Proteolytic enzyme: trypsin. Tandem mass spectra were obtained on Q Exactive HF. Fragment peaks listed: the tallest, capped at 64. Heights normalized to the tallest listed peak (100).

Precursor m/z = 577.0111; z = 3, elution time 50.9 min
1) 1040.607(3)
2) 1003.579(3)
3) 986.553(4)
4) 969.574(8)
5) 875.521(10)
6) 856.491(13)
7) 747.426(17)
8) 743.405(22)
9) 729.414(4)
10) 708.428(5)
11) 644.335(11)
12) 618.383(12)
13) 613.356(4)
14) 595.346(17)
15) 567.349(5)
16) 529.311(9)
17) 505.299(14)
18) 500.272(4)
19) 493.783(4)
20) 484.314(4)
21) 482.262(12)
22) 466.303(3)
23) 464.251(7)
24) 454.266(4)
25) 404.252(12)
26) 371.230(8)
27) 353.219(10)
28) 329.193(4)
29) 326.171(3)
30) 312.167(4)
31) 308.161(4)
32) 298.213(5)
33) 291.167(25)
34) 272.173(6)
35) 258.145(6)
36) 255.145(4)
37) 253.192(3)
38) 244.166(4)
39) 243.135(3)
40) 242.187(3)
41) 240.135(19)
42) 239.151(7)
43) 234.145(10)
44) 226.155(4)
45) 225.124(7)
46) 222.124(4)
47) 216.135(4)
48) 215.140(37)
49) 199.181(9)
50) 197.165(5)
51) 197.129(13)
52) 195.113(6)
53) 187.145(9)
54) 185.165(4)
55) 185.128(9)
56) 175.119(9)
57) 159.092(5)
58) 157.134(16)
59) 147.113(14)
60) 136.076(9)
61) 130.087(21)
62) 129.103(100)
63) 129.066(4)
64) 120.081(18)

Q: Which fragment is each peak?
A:
m/z 147.113: y1 +K
m/z 234.145: y2 +S
m/z 291.167: y3 +G
m/z 404.252: y4 +I
m/z 505.299: y5 +T
m/z 618.383: y6 +L
m/z 747.426: y7 +E
m/z 875.521: y8 +K
m/z 1003.579: y9 +Q
m/z 243.135: b2 +EL
m/z 371.230: b3 +K
m/z 500.272: b4 +E
m/z 613.356: b5 +L
m/z 129.103: y1-H2O
m/z 130.087: y1-NH3
m/z 216.135: y2-H2O
m/z 729.414: y7-H2O
m/z 986.553: y9-NH3
m/z 493.783: y9-NH3++
m/z 225.124: b2-H2O
m/z 353.219: b3-H2O
m/z 482.262: b4-H2O
m/z 595.346: b5-H2O
m/z 708.428: b6-H2O
m/z 215.140: a2
m/z 240.135: internal KE-H2O
m/z 242.187: internal LK
m/z 258.145: internal KE
m/z 484.314: internal LKEL

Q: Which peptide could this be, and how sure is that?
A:
- ELKELIQKELTIGSK	firm, 99%